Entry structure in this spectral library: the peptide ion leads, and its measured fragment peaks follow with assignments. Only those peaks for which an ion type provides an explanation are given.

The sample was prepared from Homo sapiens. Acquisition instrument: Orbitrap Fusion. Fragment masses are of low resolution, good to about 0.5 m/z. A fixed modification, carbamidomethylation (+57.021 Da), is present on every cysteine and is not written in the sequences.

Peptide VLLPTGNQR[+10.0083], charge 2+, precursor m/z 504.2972
167.13; 0.04 = y1-H2O / 185.20; 0.68 = a2 or y1
213.16; 0.56 = b2 / 326.25; 0.05 = b3
341.62; 0.37 = y6^2 / 423.22; 0.04 = b4
484.23; 0.15 = y4 / 485.24; 0.05 = y4 13C
585.31; 0.28 = y5 / 586.30; 0.06 = y5 13C
664.29; 0.11 = y6-H2O / 682.36; 1.00 = y6
683.34; 0.23 = y6 13C / 795.43; 0.23 = y7
796.40; 0.08 = y7 13C / 908.45; 0.04 = y8
P(correct): 99%

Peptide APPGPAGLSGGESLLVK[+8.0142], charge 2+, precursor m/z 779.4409
137.08; 0.18 = y1-H2O / 141.06; 0.51 = a2
155.06; 0.22 = y1 / 169.04; 0.37 = b2
248.20; 0.04 = b3-H2O / 254.16; 0.15 = y2
266.21; 0.04 = b3 / 323.21; 0.12 = b4
367.26; 0.07 = y3 / 420.24; 0.04 = b5
567.43; 0.05 = y5 / 618.55; 0.09 = y13^2
633.33; 0.06 = a8 / 661.29; 0.07 = b8
695.52; 0.23 = y15^2 / 744.11; 1.00 = y16^2
880.50; 0.05 = y9-NH3 / 897.55; 0.11 = y9
898.45; 0.05 = y9 13C / 1060.57; 0.04 = b13-H2O
1067.65; 0.14 = y11 / 1068.65; 0.06 = y11 13C
1120.57; 0.11 = y12-H2O / 1191.60; 0.05 = b14
1217.66; 0.04 = y13-H2O / 1235.65; 0.21 = y13
1292.70; 0.13 = y14 / 1293.73; 0.09 = y14 13C
1304.65; 0.04 = b15 / 1371.82; 0.04 = y15-H2O
1389.74; 0.65 = y15 / 1390.74; 0.46 = y15 13C
P(correct): 99%

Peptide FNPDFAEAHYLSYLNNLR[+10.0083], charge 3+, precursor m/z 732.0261
167.05; 0.18 = y1-H2O / 185.04; 0.75 = y1
234.05; 0.21 = a2 / 244.06; 0.18 = b2-H2O
245.03; 0.49 = b2-NH3 / 262.12; 0.34 = b2
342.12; 0.36 = b3-NH3 / 526.33; 0.25 = y4
639.28; 0.33 = y5 / 651.54; 0.33 = y10^2
769.29; 0.37 = b13-H2O^2 / 787.61; 0.19 = y13^2
802.38; 0.50 = y6 / 871.43; 0.21 = y7-H2O
889.42; 0.75 = y7 / 890.45; 0.33 = y7 13C
918.85; 0.36 = y15^2 / 966.76; 0.33 = y16^2
1002.51; 0.97 = y8 / 1003.47; 0.55 = y8 13C
1165.57; 1.00 = y9 / 1166.56; 0.58 = y9 13C
1302.55; 0.45 = y10 / 1303.60; 0.28 = y10 13C
1373.56; 0.37 = y11 / 1374.61; 0.19 = y11 13C
P(correct): 99%

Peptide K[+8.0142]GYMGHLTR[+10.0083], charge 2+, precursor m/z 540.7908
104.04; 0.04 = imm M / 110.08; 0.30 = imm H
136.05; 0.18 = imm Y / 166.04; 0.09 = a2
176.10; 0.11 = b2-H2O / 185.14; 0.23 = y1
286.14; 0.10 = y2 / 329.12; 0.05 = a3
339.13; 0.13 = b3-H2O / 357.22; 0.06 = b3
362.86; 0.10 = y6^2 / 381.25; 0.06 = y3-H2O
399.20; 0.13 = y3 / 472.88; 0.13 = y8^2
488.25; 0.07 = b4 / 518.25; 0.09 = y4-H2O
531.61; 0.21 = prec-H2O^2 / 536.32; 0.15 = y4
575.33; 0.06 = y5-H2O / 593.35; 0.52 = y5
594.32; 0.13 = y5 13C / 682.40; 0.06 = b6
724.35; 0.43 = y6 / 725.37; 0.15 = y6 13C
887.40; 0.32 = y7 / 888.36; 0.14 = y7 13C
944.41; 1.00 = y8 / 945.39; 0.58 = y8 13C
P(correct): 99%

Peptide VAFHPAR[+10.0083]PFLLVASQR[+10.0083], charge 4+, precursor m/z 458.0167
171.08; 0.07 = b2 / 185.09; 0.28 = y1
295.13; 0.07 = y2-H2O / 313.15; 0.06 = y2
382.14; 0.05 = y3-H2O / 400.19; 0.32 = y3
401.17; 0.10 = y3 13C / 455.19; 0.11 = b4
471.24; 0.70 = y4 / 504.71; 0.10 = y13^3
517.45; 0.22 = b9^2 / 570.32; 0.30 = y5
571.33; 0.09 = y5 13C / 573.69; 0.14 = b10^2
630.52; 0.09 = b11^2 or y11-H2O^2 / 679.06; 0.09 = y12-H2O^2
683.36; 0.10 = y6 / 687.80; 1.00 = y12^2
756.62; 0.14 = y13^2 / 1033.53; 0.09 = b9
1034.53; 0.05 = b9 13C / 1040.54; 0.20 = y9
1041.59; 0.13 = y9 13C / 1146.59; 0.07 = b10
1147.61; 0.05 = b10 13C
P(correct): 99%

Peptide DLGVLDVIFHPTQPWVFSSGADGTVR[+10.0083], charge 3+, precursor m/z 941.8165
185.13; 0.16 = y1 / 201.15; 0.63 = a2
229.13; 0.57 = b2 / 268.11; 0.06 = b3-H2O
284.16; 0.31 = y2 / 286.15; 1.00 = b3
385.17; 0.38 = b4 or y3 / 424.27; 0.06 = y4-H2O
442.30; 0.65 = y4 / 443.31; 0.15 = y4 13C
470.31; 0.06 = a5 / 498.31; 0.13 = b5
499.33; 0.06 = b5 13C / 557.34; 0.09 = y5
611.34; 0.06 = y6-NH3 / 628.37; 0.07 = y6
685.38; 0.29 = y7 / 686.39; 0.13 = y7 13C
712.54; 0.09 = b7 / 772.35; 0.30 = y8
773.37; 0.14 = y8 13C / 841.49; 0.06 = y9-H2O
859.46; 0.56 = y9 / 860.48; 0.26 = y9 13C
926.63; 0.09 = y17^2 / 988.53; 0.07 = y10-H2O
1006.50; 0.91 = y10 / 1007.49; 0.68 = y10 13C
1056.80; 0.10 = y19^2 / 1105.59; 0.44 = y11
1109.54; 0.11 = b10 / 1110.58; 0.09 = b10 13C
1163.88; 0.18 = y21^2 / 1220.44; 0.35 = y22^2 or b23^2
1291.61; 0.08 = y12 / 1292.62; 0.08 = y12 13C
1307.68; 0.08 = b12 / 1388.71; 0.38 = y13
1435.79; 0.14 = b13 / 1714.80; 0.45 = y16
1715.81; 0.55 = y16 13C
P(correct): 99%